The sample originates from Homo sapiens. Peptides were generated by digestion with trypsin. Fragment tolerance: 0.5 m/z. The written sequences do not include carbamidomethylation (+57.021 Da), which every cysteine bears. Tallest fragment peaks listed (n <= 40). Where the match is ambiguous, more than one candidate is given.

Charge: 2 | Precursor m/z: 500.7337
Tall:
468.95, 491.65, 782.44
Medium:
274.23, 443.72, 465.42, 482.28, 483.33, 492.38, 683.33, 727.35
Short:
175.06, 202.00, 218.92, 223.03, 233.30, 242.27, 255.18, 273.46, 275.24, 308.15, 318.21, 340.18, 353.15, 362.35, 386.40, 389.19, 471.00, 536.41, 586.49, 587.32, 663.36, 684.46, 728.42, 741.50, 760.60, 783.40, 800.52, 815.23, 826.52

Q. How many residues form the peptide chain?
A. Peptide length = 8 residues.

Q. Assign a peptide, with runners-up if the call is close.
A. AM[Oxidation]VFM[Oxidation]DVR (99%)

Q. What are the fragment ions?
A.
175.06 → y1
274.23 → y2
389.19 → y3
536.41 → y4
683.33 → y5
782.44 → y6
465.42 → y7(2+)
218.92 → b2
318.21 → b3
727.35 → b6
826.52 → b7
491.65 → precursor-H2O(2+)
684.46 → y5 13C
728.42 → b6 13C
783.40 → y6 13C